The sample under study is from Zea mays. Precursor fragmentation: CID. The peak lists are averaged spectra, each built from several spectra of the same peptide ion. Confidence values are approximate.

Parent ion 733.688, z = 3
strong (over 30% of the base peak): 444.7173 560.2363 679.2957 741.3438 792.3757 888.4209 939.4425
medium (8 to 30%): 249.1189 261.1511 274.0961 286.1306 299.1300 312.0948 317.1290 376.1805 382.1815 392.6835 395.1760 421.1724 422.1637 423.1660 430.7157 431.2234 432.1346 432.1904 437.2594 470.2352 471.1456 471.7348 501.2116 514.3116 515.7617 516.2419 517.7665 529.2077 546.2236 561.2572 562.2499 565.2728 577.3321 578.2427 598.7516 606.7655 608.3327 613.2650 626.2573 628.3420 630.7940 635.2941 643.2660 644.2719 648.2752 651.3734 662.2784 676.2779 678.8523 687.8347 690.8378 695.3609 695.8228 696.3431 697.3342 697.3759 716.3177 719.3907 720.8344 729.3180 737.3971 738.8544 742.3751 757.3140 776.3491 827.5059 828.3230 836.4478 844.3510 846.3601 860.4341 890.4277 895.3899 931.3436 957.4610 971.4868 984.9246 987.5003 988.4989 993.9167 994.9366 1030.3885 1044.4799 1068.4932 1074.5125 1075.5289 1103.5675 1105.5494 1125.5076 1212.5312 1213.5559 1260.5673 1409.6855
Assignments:
* 261.1511 = y2
* 274.0961 = internal SGE
* 376.1805 = y3
* 444.7173 = b8²⁺
* 470.2352 = y7²⁺
* 560.2363 = y4-H2O
* 578.2427 = y4
* 606.7655 = y10²⁺
* 630.7940 = b12²⁺
* 662.2784 = y5-NH3
* 679.2957 = y5
* 695.8228 = b13-NH3²⁺
* 720.8344 = y12-H2O²⁺
* 741.3438 = b7
* 792.3757 = y6
* 860.4341 = a8
* 888.4209 = b8
* 939.4425 = y7
* 984.9246 = y17-H2O²⁺
* 987.5003 = b9
* 993.9167 = y17²⁺
* 1068.4932 = y8
* 1074.5125 = b10
* 1075.5289 = b10 M+1
* 1125.5076 = y9
* 1212.5312 = y10
* 1260.5673 = b12
Top candidate: LVGGHYNFVSGEFLTW(ox)DNK
Confidence in the match: near certain, 99%
PTMs: oxidation on W16; Formula: C102H143N25O30; Calculated mass: 2198.0433 Da; Order not fixed by the main ion series: L1-V2, G3-N7, N18-K19